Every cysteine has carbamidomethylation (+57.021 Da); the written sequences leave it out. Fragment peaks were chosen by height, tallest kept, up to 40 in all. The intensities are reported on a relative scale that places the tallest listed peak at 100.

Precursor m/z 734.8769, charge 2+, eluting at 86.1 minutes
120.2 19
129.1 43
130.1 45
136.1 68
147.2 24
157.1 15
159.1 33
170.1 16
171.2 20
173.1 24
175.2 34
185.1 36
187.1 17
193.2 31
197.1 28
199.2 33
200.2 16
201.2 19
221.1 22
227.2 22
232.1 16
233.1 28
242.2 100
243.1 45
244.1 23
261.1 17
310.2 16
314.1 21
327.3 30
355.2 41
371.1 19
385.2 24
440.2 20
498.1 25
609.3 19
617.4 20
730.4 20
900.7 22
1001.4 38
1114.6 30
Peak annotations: 243.1 = y2 +HS | 314.1 = y3 +A | 385.2 = y4 +A | 498.1 = y5 +L | 371.1 = y7^2 +DQ | 1001.4 = y9 +ME | 1114.6 = y10 +L | 129.1 = b2 +GA | 242.2 = b3 +L | 355.2 = b4 +L | 609.3 = y6-NH3 | 327.3 = a4
Peptide: GALLLMEDQLAAHS
Probability: 99%
Close rivals: none in contention
Modifications: none
Molecular formula: C63H105N17O21S
Monoisotopic mass: 1467.7392 Da
Precursor error: +0.1 ppm
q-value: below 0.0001
Observed mass: 1467.739 Da
Order not fixed by the main ion series: G1-A2, M6-E7, D8-Q9, H13-S14

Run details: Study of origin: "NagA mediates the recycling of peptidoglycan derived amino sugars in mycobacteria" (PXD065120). This sample is of Mycolicibacterium smegmatis origin. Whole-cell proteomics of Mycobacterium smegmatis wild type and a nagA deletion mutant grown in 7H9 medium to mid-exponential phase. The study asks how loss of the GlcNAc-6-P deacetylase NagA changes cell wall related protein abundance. Experimental condition: material: whole cells; medium: Middlebrook 7H9; time: mid-exponential phase (OD600 0.8); genotype: nagA deletion mutant. The protease used was trypsin. Instrument | Orbitrap Fusion. Fragment m/z values are accurate only to about 0.5.